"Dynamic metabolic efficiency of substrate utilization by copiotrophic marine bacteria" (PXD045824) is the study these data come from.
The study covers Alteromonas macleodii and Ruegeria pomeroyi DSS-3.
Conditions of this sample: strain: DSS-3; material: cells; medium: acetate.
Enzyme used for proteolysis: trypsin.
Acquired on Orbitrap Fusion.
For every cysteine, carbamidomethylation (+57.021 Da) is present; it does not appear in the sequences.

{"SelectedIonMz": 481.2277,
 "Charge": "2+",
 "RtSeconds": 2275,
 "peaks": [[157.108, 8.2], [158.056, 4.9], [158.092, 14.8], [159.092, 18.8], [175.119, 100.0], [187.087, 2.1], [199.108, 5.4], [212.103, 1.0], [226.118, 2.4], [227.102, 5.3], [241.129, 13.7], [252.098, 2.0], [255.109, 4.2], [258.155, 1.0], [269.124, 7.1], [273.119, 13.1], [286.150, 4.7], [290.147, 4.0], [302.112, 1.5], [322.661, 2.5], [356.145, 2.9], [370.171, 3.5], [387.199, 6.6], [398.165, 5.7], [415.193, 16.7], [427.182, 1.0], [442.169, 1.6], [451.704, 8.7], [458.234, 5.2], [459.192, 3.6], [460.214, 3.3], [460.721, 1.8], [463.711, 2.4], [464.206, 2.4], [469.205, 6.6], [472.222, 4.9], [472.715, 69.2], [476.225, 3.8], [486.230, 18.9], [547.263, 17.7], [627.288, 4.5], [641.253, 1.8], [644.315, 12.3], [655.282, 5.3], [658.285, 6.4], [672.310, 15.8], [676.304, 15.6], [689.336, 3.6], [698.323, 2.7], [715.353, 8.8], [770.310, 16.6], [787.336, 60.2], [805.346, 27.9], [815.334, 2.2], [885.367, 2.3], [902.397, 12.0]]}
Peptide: REEAWDR
ID confidence: very strong
Mass error: -0.5 ppm | Explained intensity: 80% | Bond coverage: 6 of 6 | Protein's organism: Ruegeria pomeroyi | Stretches of unproven order: none
Peaks accounted for: 157.11 -> y1-18; 158.09 -> y1-17; 159.09 -> imm(W); 175.12 -> y1; 258.16 -> a2; 269.12 -> b2-17; 273.12 -> y2-17; 286.15 -> b2; 290.15 -> y2; 302.11 -> int(WD); 387.20 -> a3; 398.17 -> b3-17; 415.19 -> b3; 458.23 -> a4; 469.21 -> b4-17; 472.22 -> prec-18^2+; 472.72 -> prec-17^2+; 476.23 -> y3; 486.23 -> b4; 547.26 -> y4; 644.32 -> a5; 655.28 -> b5-17; 672.31 -> b5; 676.30 -> y5; 770.31 -> b6-17; 787.34 -> b6; 805.35 -> y6